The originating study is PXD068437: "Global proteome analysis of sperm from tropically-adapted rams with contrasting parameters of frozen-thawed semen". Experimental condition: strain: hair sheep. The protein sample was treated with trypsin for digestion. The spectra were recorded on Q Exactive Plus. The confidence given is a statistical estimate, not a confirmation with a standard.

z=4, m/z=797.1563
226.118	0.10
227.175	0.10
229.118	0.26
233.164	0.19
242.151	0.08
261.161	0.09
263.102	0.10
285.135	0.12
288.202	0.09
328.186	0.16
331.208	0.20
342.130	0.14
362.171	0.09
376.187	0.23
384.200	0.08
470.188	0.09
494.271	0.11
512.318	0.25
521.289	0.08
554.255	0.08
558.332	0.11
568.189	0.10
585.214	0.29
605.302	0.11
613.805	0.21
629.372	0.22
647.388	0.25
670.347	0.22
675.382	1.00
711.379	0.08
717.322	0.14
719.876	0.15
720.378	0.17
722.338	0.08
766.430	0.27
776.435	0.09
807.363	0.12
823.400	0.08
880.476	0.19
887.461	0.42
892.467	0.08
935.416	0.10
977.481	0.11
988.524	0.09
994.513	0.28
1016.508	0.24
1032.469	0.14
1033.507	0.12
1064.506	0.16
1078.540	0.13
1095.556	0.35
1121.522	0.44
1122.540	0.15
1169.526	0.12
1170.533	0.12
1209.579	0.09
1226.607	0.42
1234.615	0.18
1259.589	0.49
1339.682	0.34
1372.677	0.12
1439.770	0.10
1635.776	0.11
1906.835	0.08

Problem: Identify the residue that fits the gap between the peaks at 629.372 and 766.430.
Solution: The spacing of 137.058 matches histidine (H), whose residue mass is 137.059.

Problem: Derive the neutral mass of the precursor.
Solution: M = (m/z − 1.00728) × 4 = 3184.596 Da.

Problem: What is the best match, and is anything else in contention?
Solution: LRELYPDEQDLFDIVLMTNNHAQVGVR, secure, 99%

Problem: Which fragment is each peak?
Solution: DL internal 229.118; LF-CO internal 233.164; LF internal 261.161; FD internal 263.102; DIV internal 328.186; y3+ 331.208; PDE internal 342.130; DLF internal 376.187; PDEQ internal 470.188; b4+ 512.318; y5+ 558.332; PDEQD internal 585.214; y11-NH3++ 605.302; y11++ 613.805; y6+ 629.372; a5+ 647.388; y12++ 670.347; b5+ 675.382; y13-NH3++ 711.379; y13++ 719.876; y13++ isotope 720.378; y7+ 766.430; y14++ 776.435; y8+ 880.476; b7+ 887.461; y9-NH3+ 977.481; y9+ 994.513; b8+ 1016.508; y10-NH3+ 1078.540; y10+ 1095.556; y11-NH3+ 1209.579; y11+ 1226.607; b10+ 1259.589; y12+ 1339.682; b11+ 1372.677

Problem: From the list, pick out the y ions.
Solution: y3, y5, y6, y7, y8, y9, y10, y11, y12, y13 and y14.

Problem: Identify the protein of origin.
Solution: 5'-nucleotidase, cytosolic IB (NT5C1B, A0AC11BYX9), residues 373 to 399; the same sequence is also encoded elsewhere (other genes: 1).